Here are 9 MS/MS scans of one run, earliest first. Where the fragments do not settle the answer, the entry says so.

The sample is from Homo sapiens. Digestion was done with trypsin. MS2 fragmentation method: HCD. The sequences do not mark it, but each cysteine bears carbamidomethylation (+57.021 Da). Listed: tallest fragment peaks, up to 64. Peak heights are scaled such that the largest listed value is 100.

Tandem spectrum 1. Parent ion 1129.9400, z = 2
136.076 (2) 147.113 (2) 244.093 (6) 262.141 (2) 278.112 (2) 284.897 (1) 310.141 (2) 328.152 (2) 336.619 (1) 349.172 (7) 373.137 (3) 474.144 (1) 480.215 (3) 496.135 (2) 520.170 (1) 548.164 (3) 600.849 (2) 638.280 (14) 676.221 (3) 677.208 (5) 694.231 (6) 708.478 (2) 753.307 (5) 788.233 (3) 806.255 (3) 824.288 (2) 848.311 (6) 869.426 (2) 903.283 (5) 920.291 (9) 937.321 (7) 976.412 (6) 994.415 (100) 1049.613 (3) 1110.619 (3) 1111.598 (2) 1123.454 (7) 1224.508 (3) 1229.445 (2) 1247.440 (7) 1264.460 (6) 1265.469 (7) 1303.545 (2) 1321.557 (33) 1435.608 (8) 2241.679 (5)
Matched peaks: imm. Y (136.076), y(1) (147.113), int(NE) (244.093), y(2) (262.141), int(YN) (278.112), int(PTE-H2O) (310.141), int(PTE) (328.152), y(3) (349.172), int(NEE) (373.137), y(4) (480.215), b(5)-NH3 (548.164), y(6) (638.280), b(6)-H2O (676.221), b(6)-NH3 (677.208), b(6) (694.231), y(7) (753.307), b(7)-NH3 (806.255), b(8)-NH3 (920.291), b(8) (937.321), y(10)-H2O (976.412), y(10) (994.415), y(11) (1123.454), y(12) (1224.508), b(11)-NH3 (1247.440), b(11) (1264.460), b(11) isotope (1265.469), y(13)-H2O (1303.545), y(13) (1321.557), y(14) (1435.608)
Sequence: GDDYNEENPTEPGSDGTMSDK as its M+1 isotope (fairly high, 90%)
Mods: none | Molecular formula: C89H132N24O43S | Explained intensity: 86% | Backbone bonds with an ion: 12 of 20 | Species: Homo sapiens | Residues the ladder does not order: G1-E6, P12-S14, G16-T17

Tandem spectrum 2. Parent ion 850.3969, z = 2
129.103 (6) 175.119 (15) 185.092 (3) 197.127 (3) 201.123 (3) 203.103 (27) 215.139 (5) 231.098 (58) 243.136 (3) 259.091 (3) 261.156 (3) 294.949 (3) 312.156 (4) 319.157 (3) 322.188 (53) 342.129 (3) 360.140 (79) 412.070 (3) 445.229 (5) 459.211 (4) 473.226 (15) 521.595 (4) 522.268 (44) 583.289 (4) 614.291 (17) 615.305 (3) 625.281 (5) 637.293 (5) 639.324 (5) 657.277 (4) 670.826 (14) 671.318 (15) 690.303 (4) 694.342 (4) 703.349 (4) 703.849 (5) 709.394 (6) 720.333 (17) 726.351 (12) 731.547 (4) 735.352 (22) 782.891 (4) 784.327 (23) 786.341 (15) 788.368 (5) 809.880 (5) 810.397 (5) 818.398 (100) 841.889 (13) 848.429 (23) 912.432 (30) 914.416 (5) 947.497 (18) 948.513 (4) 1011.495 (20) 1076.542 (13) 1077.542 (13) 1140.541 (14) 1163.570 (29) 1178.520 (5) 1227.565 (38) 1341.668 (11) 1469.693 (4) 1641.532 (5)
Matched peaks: y(1) (175.119), int(IS) (201.123), a(2) (203.103), int(EI-CO) (215.139), b(2) (231.098), int(EI) (243.136), int(EE) (259.091), y(2) (322.188), b(3)-H2O (342.129), b(3) (360.140), a(4) (445.229), int(EEIS) (459.211), b(4) (473.226), y(4) (522.268), y(10) 2+ (614.291), b(11) 2+ (625.281), y(5) (637.293), y(11) 2+ (670.826), y(12)-CH4SO 2+ (703.349), y(12)-CH4SO 2+ isotope (703.849), y(6)-CH4SO (720.333), y(12)-H2O 2+ (726.351), y(12) 2+ (735.352), y(6) (784.327), b(7) (788.368), prec-CH4SO 2+ (818.398), prec-NH3 2+ (841.889), y(7)-CH4SO (848.429), y(7) (912.432), y(8)-CH4SO (947.497), y(8) (1011.495), y(9)-CH4SO (1076.542), y(9)-CH4SO isotope (1077.542), y(9) (1140.541), y(10)-CH4SO (1163.570), b(10) (1178.520), y(10) (1227.565), y(12) (1469.693)
Sequence: TEEISEVKM(+15.99)DAEFR (high, 99%)
Mods: oxidation on M9 | Molecular formula: C71H114N18O28S | Explained intensity: 85% | Backbone bonds with an ion: 12 of 13 | Species: Homo sapiens | Residues the ladder does not order: T1-E2

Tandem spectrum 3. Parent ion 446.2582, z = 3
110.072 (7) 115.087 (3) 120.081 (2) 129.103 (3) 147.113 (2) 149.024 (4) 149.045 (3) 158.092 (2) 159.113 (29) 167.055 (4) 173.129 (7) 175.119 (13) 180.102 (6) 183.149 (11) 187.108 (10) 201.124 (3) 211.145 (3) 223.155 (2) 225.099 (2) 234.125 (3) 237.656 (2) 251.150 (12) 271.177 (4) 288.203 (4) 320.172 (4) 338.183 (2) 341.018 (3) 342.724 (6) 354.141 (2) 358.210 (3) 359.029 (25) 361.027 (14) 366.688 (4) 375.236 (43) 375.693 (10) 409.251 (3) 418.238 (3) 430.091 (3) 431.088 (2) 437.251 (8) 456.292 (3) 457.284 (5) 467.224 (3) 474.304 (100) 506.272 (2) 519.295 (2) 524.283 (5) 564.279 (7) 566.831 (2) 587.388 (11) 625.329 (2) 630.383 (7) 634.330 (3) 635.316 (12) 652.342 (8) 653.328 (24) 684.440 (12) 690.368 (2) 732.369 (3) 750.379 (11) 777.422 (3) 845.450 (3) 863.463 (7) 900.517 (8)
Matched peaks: imm. H (110.072), y(1)-NH3 (158.092), a(2) (159.113), int(SI-CO) (173.129), y(1) (175.119), int(PI-CO) (183.149), b(2) (187.108), int(SI) (201.124), int(PI) (211.145), int(LH-CO) (223.155), int(HS) (225.099), y(4) 2+ (237.656), int(LH) (251.150), y(2)-NH3 (271.177), y(2) (288.203), int(LHS-H2O) (320.172), int(LHS) (338.183), y(6) 2+ (342.724), int(HSQ(+0.98)) (354.141), y(3)-NH3 (358.210), b(7)-H2O 2+ (366.688), y(3) (375.236), b(7) 2+ (375.693), b(4) (437.251), y(4)-H2O (456.292), int(LHSQ(+0.98)) (467.224), y(4) (474.304), b(5)-H2O (506.272), y(9) 2+ (519.295), b(5) (524.283), y(10)-H2O 2+ (566.831), y(5) (587.388), a(6) (625.329), b(6)-H2O (635.316), b(6) (653.328), y(6) (684.440), b(7)-H2O (732.369), b(7) (750.379), b(8)-H2O (845.450), b(8) (863.463), y(8) (900.517)
Sequence: SVLHSQ(+0.98)PIVSIR (high, 99%)
Mods: deamidation on Q6 | Molecular formula: C59H101N17O18 | Explained intensity: 78% | Backbone bonds with an ion: 10 of 11 | Species: Homo sapiens | Residues the ladder does not order: S1-V2

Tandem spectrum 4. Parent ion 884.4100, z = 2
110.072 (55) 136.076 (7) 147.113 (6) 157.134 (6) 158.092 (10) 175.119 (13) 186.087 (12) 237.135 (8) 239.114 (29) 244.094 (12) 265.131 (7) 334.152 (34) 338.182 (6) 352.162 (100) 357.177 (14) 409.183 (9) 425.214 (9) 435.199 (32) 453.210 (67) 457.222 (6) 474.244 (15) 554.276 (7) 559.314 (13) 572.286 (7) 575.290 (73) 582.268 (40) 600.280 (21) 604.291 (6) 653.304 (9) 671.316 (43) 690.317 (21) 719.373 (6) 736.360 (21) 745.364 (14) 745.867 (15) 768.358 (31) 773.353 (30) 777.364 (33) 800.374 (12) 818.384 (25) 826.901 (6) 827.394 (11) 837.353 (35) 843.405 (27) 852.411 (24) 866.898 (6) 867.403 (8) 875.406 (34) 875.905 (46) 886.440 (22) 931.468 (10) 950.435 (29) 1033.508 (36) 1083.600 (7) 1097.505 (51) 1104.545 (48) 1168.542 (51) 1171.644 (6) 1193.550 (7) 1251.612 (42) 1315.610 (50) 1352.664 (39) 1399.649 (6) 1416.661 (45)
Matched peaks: imm. H (110.072), y(1)-NH3 (158.092), y(1) (175.119), int(VH) (237.135), int(HT) (239.114), b(3)-H2O (334.152), int(VHT) (338.182), b(3) (352.162), a(4) (425.214), b(4)-H2O (435.199), b(4) (453.210), int(HTFA) (457.222), y(4) (474.244), a(5) (572.286), y(5) (575.290), b(5)-H2O (582.268), b(5) (600.280), b(6)-H2O (653.304), b(6) (671.316), y(6) (690.317), y(13)-CH4SO 2+ (745.364), y(13)-CH4SO 2+ isotope (745.867), y(13)-H2O 2+ (768.358), y(7)-CH4SO (773.353), y(13) 2+ (777.364), b(7)-H2O (800.374), b(7) (818.384), y(14) 2+ (826.901), y(7) (837.353), prec-CH4SO 2+ (852.411), prec-H2O 2+ (875.406), prec-NH3 2+ (875.905), y(8)-CH4SO (886.440), b(8) (931.468), y(8) (950.435), y(9)-CH4SO (1033.508), y(9) (1097.505), y(10)-CH4SO (1104.545), y(10) (1168.542), y(11)-CH4SO (1251.612), y(11) (1315.610), y(12)-CH4SO (1352.664), y(12) (1416.661)
Sequence: DVHTFAFIM(+15.99)DTGNQR (high, 99%)
Mods: oxidation on M9 | Molecular formula: C76H114N22O25S | Explained intensity: 87% | Backbone bonds with an ion: 12 of 14 | Species: Homo sapiens | Residues the ladder does not order: G12-Q14

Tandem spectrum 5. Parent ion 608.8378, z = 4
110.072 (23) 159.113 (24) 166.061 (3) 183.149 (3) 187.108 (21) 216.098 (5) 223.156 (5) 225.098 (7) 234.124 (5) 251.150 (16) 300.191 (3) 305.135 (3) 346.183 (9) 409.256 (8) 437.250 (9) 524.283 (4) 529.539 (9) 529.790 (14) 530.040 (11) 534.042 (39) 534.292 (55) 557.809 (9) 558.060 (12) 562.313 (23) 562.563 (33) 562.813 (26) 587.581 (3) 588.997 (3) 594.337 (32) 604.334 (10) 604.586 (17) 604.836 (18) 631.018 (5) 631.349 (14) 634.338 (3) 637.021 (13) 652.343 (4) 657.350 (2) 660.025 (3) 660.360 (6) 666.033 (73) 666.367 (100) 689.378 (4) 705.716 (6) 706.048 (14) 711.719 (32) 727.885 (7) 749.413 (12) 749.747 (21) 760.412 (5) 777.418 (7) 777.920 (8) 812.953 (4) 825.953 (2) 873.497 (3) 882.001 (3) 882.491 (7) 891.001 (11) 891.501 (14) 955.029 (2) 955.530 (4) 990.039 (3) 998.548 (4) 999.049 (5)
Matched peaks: imm. H (110.072), a(2) (159.113), b(2) (187.108), b(3) (300.191), y(3) (346.183), a(4) (409.256), b(4) (437.250), b(5) (524.283), y(19) 4+ (534.042), y(19) 4+ isotope (534.292), y(20) 4+ (562.313), y(20) 4+ isotope (562.563), y(20) 4+ 2nd isotope (562.813), y(16) 3+ (594.337), prec-H2O 4+ (604.334), prec-NH3 4+ (604.586), prec-NH3 4+ isotope (604.836), y(17) 3+ (637.021), b(6) (652.343), y(18) 3+ (666.033), y(18) 3+ isotope (666.367), y(19) 3+ (711.719), y(13)-NH3 2+ (727.885), y(20) 3+ (749.413), y(20) 3+ isotope (749.747), y(14)-NH3 2+ (777.418), y(14)-NH3 2+ isotope (777.920), y(16)-H2O 2+ (882.001), y(16)-NH3 2+ (882.491), y(16) 2+ (891.001), y(16) 2+ isotope (891.501), y(17) 2+ (955.029), y(17) 2+ isotope (955.530), y(18)-NH3 2+ (990.039), y(18) 2+ (998.548), y(18) 2+ isotope (999.049)
Sequence: SVLHSQPIVSIRVWGVGRDNGR (fairly high, 90%)
Mods: none | Molecular formula: C106H174N36O30 | Explained intensity: 79% | Backbone bonds with an ion: 6 of 21 | Species: Homo sapiens | Residues the ladder does not order: S1-V2, P7-D19, N20-R22

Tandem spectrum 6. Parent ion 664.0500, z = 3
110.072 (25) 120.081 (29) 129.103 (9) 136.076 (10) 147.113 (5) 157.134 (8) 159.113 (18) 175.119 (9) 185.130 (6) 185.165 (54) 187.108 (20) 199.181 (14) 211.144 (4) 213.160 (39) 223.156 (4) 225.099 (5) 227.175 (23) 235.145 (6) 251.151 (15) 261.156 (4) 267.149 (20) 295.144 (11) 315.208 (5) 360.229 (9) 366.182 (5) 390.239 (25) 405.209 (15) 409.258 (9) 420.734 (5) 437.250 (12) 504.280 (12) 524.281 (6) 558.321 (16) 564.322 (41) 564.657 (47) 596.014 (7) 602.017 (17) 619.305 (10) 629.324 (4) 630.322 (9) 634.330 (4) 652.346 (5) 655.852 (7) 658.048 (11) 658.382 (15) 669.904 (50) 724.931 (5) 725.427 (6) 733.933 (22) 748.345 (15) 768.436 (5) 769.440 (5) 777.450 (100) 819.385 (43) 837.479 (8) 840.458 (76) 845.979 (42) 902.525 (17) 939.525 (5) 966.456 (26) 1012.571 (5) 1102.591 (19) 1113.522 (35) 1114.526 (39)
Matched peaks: imm. H (110.072), a(2) (159.113), y(1) (175.119), b(2) (187.108), a(4) (409.258), b(4) (437.250), b(5) (524.281), y(15) 3+ (564.322), y(15) 3+ isotope (564.657), y(16) 3+ (602.017), b(6)-H2O (634.330), b(6) (652.346), prec-H2O 3+ (658.048), prec-H2O 3+ isotope (658.382), y(12) 2+ (669.904), y(13)-H2O 2+ (724.931), y(13)-NH3 2+ (725.427), y(13) 2+ (733.933), y(14) 2+ (777.450), y(15) 2+ (845.979), y(16) 2+ (902.525), y(9)-NH3 (1012.571)
Sequence: SVLHSQPIVSIRVWGVGR (fairly high, 90%)
Mods: none | Molecular formula: C90H148N28O23 | Explained intensity: 42% | Backbone bonds with an ion: 6 of 17 | Species: Homo sapiens | Residues the ladder does not order: S1-V2, P7-G17
Probable co-eluting peptide: LVFFAEDVGSNK, 2+, precursor 663.34. Ions: y(1) (147.113), b(2) (213.160), y(2) (261.156), b(3) (360.229), y(4) (405.209), y(5) (504.280), y(6) (619.305), y(7) (748.345), y(8) (819.385), y(9) (966.456), y(10) (1113.522)

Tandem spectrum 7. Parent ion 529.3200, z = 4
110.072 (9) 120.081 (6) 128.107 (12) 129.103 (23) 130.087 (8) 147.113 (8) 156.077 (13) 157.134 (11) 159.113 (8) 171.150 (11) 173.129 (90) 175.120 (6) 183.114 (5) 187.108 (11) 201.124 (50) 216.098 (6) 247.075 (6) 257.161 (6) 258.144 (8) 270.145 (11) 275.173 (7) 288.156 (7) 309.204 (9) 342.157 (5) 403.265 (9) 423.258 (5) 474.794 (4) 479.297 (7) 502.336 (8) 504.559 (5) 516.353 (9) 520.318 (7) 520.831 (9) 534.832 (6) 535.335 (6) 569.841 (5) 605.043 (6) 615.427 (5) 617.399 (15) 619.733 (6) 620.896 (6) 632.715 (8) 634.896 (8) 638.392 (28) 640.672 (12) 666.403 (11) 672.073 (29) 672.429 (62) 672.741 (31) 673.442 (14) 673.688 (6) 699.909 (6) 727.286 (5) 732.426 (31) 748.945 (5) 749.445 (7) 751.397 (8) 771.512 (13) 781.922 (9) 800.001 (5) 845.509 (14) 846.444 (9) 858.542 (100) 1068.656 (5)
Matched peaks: y(1)-H2O (129.103), y(1)-NH3 (130.087), y(1) (147.113), a(2) (173.129), b(2)-H2O (183.114), b(2) (201.124), y(2)-H2O (257.161), y(2)-NH3 (258.144), y(2) (275.173), y(5) 2+ (309.204), y(3) (403.265), y(7) 2+ (423.258), y(4) (516.353), b(11)-H2O 2+ (569.841), y(16) 3+ (605.043), y(5) (617.399), y(6) (732.426), b(14) 2+ (749.445), y(14) 2+ (800.001), y(7) (845.509)
Sequence: VTTN(+0.98)VKRGVLSLIDTLKQK (low, 50%); alternatively VTTNVKRGVLSLIDTLKQK as its M+1 isotope (low, 45%)
A deamidated peptide is hard to tell from a heavier isotope of the unmodified one.
Species: Homo sapiens

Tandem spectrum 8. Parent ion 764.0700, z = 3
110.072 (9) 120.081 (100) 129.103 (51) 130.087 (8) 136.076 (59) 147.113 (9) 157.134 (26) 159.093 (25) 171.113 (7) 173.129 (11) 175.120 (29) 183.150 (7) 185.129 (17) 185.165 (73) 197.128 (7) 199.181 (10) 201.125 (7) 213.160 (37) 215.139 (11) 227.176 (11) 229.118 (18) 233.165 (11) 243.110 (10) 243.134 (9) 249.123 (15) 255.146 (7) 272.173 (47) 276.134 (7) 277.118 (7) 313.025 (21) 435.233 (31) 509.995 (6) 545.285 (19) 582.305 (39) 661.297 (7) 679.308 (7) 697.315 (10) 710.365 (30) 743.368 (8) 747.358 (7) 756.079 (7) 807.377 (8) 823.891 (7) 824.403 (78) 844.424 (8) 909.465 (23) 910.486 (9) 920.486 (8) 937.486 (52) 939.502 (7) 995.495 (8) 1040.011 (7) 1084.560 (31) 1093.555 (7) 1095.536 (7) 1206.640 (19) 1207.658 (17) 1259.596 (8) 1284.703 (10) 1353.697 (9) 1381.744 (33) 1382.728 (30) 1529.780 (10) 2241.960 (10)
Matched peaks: imm. F (120.081), imm. Y (136.076), int(SL-CO) (173.129), y(1) (175.120), a(2) (185.165), int(SL) (201.125), b(2) (213.160), int(VE) (229.118), int(NQ) (243.110), y(2)-NH3 (255.146), y(2) (272.173), int(QF) (276.134), y(3) (435.233), y(4) (582.305), y(5) (710.365), y(6)-NH3 (807.377), y(6) (824.403), b(7) (909.465), y(14) 2+ (910.486), y(7) (937.486), y(8) (1084.560), b(9) (1093.555), b(10) (1206.640), b(11) (1353.697), y(11) (1381.744)
Sequence: LVEEYKFPSLFINQFYPR (high, 99%)
Mods: none | Molecular formula: C112H160N24O28 | Explained intensity: 62% | Backbone bonds with an ion: 12 of 17 | Species: Homo sapiens | Residues the ladder does not order: L1-V2, Y5-F7, P8-S9

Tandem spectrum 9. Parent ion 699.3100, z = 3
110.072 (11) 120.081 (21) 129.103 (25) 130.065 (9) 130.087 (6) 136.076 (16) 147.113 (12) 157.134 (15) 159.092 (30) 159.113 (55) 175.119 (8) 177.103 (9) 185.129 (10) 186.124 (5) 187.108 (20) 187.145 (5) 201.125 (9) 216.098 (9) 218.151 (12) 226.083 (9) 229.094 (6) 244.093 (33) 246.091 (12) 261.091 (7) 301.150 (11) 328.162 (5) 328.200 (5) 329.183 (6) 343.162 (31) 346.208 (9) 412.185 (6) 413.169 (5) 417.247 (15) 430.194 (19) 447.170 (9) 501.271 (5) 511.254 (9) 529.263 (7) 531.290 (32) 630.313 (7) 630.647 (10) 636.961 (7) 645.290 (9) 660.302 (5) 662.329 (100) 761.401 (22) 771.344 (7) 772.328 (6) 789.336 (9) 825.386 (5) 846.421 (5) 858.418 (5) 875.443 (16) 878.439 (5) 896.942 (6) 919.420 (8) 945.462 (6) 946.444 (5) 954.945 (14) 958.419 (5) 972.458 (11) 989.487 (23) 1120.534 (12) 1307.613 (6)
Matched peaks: y(1)-H2O (129.103), y(1)-NH3 (130.087), y(1) (147.113), imm. W (159.092), a(2) (159.113), b(2) (187.108), y(2)-NH3 (201.125), int(NE-CO) (216.098), y(2) (218.151), int(NE-H2O) (226.083), int(NN) (229.094), int(NE) (244.093), int(MN) (246.091), int(ME) (261.091), b(3) (301.150), int(NNV) (328.162), y(3)-H2O (328.200), y(3)-NH3 (329.183), int(VNE) (343.162), y(3) (346.208), b(4)-H2O (412.185), b(4)-NH3 (413.169), y(4) (417.247), b(4) (430.194), int(MEW) (447.170), a(5) (501.271), b(5)-H2O (511.254), b(5) (529.263), y(5) (531.290), b(6) (660.302), y(6) (662.329), y(7) (761.401), b(7)-H2O (771.344), b(7)-NH3 (772.328), y(8)-NH3 (858.418), y(8) (875.443), y(9)-NH3 (972.458), y(9) (989.487), y(10) (1120.534)
Sequence: SVNEVMEWMNNVMNAQAK as its M+1 isotope (fairly high, 90%)
Mods: none | Molecular formula: C87H139N25O29S3 | Explained intensity: 74% | Backbone bonds with an ion: 15 of 17 | Species: Homo sapiens | Residues the ladder does not order: S1-V2, E7-W8